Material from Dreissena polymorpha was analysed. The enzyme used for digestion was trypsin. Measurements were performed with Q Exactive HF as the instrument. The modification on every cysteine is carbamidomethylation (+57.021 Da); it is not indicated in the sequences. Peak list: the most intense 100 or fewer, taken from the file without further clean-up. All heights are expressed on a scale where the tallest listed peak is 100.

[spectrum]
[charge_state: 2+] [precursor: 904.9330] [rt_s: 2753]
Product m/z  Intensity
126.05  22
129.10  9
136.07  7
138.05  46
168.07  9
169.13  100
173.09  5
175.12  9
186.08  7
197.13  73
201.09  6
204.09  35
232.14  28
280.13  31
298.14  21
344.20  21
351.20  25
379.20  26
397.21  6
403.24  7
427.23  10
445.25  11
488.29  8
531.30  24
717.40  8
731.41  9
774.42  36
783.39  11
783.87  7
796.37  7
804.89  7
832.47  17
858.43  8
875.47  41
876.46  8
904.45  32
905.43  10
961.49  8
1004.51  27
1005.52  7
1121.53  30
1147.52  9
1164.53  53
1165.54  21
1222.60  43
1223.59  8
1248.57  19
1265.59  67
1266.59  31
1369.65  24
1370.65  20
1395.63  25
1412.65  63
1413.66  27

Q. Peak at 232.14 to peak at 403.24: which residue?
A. Measured gap 171.10 versus residue mass 171.10: a match to lysine (K) with carbamylation.

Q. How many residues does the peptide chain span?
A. The peptide is 16 residues long.

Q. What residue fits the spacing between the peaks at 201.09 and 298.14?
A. The interval measures 97.05 and matches proline (P), residue mass 97.05.

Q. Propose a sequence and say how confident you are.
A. EAPVFTCETGSVQK(carb)GR [good]

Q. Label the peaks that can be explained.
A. 169.13 int(PV-CO); 173.09 a2; 175.12 y1; 197.13 int(PV); 201.09 b2; 232.14 y2; 280.13 b3-H2O; 298.14 b3; 344.20 int(PVF); 379.20 b4-H2O; 397.21 b4; 403.24 y3; 445.25 int(PVFT); 531.30 y4; 717.40 y6; 774.42 y7; 796.37 y14-NH3++; 804.89 y14++; 858.43 y8-NH3; 875.47 y8; 1004.51 y9; 1005.52 y9 isotope; 1147.52 y10-NH3; 1164.53 y10; 1165.54 y10 isotope; 1248.57 y11-NH3; 1265.59 y11; 1266.59 y11 isotope; 1395.63 y12-NH3; 1412.65 y12; 1413.66 y12 isotope

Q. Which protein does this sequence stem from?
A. Sushi, von Willebrand factor type A, EGF and pentraxin domain-containing protein 1 (DPMN_082738, A0A9D3Y9T2), residues 958 to 973; it is shared, with other genes numbering 1.